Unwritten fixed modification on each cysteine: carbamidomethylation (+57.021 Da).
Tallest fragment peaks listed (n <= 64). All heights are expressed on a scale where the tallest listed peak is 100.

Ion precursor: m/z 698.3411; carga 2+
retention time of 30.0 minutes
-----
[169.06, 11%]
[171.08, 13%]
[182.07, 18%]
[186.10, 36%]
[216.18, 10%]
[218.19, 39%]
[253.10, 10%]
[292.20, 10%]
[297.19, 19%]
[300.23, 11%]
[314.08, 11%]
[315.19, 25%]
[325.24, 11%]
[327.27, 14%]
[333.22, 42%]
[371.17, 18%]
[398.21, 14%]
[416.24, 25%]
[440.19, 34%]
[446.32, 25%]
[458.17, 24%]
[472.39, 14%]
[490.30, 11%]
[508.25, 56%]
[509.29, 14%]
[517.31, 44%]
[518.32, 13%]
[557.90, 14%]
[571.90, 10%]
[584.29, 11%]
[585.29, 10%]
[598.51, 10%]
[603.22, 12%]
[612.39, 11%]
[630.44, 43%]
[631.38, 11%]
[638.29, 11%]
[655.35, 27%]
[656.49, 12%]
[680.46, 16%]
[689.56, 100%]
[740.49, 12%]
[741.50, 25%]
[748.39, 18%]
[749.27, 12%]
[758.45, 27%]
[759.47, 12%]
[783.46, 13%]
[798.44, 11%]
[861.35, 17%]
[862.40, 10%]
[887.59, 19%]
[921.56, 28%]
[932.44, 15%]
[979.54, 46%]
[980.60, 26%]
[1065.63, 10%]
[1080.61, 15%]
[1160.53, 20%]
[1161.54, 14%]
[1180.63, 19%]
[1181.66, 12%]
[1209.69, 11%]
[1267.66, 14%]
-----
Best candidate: QSDGSYQAIIDAK
Chance of being right: 80%
Next best: QSDGSYQIAIDAK (20%)
Two adjacent residues could be the other way round.
Precursor neutral mass: 1394.668 Da
Fragment ions for the leading candidate: 216.18: b2, 218.19: y2, 314.08: b3-NH3, 315.19: y3-H2O, 333.22: y3, 371.17: b4-NH3, 446.32: y4, 458.17: b5-NH3, 612.39: y6-H2O, 630.44: y6, 631.38: y6+i, 638.29: b6, 689.56: parent-H2O^2, 740.49: y7-H2O, 741.50: y7-NH3, 748.39: b7-H2O, 758.45: y7, 759.47: y7+i, 921.56: y8, 932.44: b9-H2O, 1065.63: y10, 1160.53: b11-H2O, 1180.63: y11, 1181.66: y11+i, 1267.66: y12

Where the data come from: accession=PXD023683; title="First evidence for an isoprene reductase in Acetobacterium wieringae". Sample details: organism: enrichment culture (Acetobacterium wieringae and Comamonas sp.); material: cells; medium: H2/bicarbonate minimal medium; treatment: isoprene; time: 10 days. Peptides were generated by digestion with trypsin. Acquired on Orbitrap Fusion Lumos with HCD. Expect fragment mass errors of up to 0.5 m/z.